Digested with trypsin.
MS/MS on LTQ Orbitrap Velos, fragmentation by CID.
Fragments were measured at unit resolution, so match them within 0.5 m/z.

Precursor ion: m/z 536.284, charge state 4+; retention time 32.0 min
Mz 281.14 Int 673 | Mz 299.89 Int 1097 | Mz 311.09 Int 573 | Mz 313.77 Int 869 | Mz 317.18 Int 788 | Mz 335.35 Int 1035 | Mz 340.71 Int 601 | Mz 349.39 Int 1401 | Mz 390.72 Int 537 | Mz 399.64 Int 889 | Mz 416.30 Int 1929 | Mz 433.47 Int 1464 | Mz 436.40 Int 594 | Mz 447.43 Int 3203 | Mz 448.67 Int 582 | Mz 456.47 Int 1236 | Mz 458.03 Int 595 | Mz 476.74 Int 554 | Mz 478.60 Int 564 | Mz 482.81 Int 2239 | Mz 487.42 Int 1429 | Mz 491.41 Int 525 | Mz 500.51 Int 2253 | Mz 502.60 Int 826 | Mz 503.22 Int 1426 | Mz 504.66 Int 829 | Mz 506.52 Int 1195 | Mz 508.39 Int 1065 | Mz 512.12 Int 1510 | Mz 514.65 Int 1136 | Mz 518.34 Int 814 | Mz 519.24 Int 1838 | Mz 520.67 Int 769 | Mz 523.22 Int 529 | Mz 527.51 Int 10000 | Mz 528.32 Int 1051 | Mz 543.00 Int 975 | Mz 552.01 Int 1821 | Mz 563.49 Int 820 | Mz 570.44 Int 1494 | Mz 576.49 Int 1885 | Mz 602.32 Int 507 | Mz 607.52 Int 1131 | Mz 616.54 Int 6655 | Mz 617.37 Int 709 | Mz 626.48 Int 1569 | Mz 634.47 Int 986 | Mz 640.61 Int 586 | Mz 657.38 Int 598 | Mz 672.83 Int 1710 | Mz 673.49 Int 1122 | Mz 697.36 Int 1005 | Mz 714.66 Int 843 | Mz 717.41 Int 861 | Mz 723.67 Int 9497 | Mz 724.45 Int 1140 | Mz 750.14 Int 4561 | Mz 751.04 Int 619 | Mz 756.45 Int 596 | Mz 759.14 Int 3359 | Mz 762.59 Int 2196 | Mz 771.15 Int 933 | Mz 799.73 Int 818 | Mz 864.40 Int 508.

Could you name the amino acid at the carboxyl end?
R, that is, arginine.

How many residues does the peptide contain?
The peptide has 18 residues.

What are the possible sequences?
LREQVATLEEQKDADLQR (0.99)

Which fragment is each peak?
313.77 -> b5++, 349.39 -> b6++, 416.30 -> y3+, 456.47 -> b8++, 527.51 -> b4+, 528.32 -> b4+ isotope, 552.01 -> y9++, 602.32 -> y5+, 616.54 -> y10++, 626.48 -> b5+, 672.83 -> y11++, 697.36 -> b6+, 717.41 -> y6+, 723.67 -> y12++, 750.14 -> y13-H2O++, 759.14 -> y13++, 771.15 -> b13++

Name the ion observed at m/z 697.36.
m/z 697.36 is assigned as b6+, that is, the first 6 residues (LREQVA), charge 1+.

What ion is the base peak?
m/z 527.51 = b4+; the first 4 residues (LREQ), charge 1+.

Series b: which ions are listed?
b4, b5, b6, b8 and b13.

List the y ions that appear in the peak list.
y3, y5, y6, y9, y10, y11, y12 and y13.